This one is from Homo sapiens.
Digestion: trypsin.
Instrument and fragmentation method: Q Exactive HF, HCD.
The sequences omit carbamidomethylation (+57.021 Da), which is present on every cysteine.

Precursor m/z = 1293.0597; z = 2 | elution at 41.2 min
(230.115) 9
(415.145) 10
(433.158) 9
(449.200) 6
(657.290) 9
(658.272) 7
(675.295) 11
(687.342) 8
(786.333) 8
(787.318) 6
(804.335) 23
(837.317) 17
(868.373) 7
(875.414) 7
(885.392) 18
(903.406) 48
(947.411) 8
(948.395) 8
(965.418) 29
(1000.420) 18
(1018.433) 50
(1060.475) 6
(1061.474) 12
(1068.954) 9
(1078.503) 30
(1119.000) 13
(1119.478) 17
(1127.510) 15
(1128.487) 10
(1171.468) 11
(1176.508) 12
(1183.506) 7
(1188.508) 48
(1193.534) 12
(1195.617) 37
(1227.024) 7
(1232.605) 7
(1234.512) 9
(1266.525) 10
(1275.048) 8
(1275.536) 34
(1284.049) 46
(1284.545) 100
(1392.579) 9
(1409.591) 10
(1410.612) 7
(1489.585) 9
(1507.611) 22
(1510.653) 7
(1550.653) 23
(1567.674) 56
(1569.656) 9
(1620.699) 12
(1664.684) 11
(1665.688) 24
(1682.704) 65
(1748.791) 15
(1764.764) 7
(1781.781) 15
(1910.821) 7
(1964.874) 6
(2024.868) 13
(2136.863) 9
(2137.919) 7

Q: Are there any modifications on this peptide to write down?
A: Affirmative: deamidation on N9.

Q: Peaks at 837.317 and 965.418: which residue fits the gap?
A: A gap of 128.101 fits lysine (K), residue mass 128.095.

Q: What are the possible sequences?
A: ESDTKNEVN[Deamidated]GTSEDIKSEGDTQSN (very strong)

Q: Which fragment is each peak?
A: 230.115: int(TQ), 415.145: b4-H2O+, 433.158: b4+, 449.200: y4+, 657.290: b6-H2O+, 658.272: b6-NH3+, 675.295: b6+, 786.333: b7-H2O+, 787.318: b7-NH3+, 804.335: b7+, 837.317: y8+, 875.414: a8+, 885.392: b8-H2O+, 903.406: b8+, 947.411: y9-H2O+, 948.395: y9-NH3+, 965.418: y9+, 1000.420: b9-H2O+, 1018.433: b9+, 1060.475: y10-H2O+, 1061.474: y10-NH3+, 1068.954: b20++, 1078.503: y10+, 1119.000: y21-NH3++, 1119.478: b21++, 1127.510: y21++, 1176.508: b11+, 1183.506: b22++, 1193.534: y11+, 1227.024: b23++, 1284.049: p-H2O++, 1284.545: p-NH3++, 1392.579: b13+, 1409.591: y13+, 1489.585: b14-H2O+, 1507.611: b14+, 1510.653: y14+, 1550.653: y15-NH3+, 1567.674: y15+, 1620.699: b15+, 1664.684: y16-H2O+, 1665.688: y16-NH3+, 1682.704: y16+, 1748.791: b16+, 1764.764: y17-NH3+, 1781.781: y17+, 1910.821: y18+, 1964.874: b18+, 2024.868: y19+, 2136.863: b20+

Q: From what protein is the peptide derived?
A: Luc7-like protein 3 (LUC7L3, O95232), residues 409 to 432.

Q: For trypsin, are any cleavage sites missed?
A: 2, after K5 and K16.

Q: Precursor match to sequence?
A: Error in ppm: +5.9 (calculated m/z 1293.0521).

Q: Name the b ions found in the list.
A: b4, b6, b7, b8, b9, b11, b13, b14, b15, b16, b18, b20, b21, b22 and b23.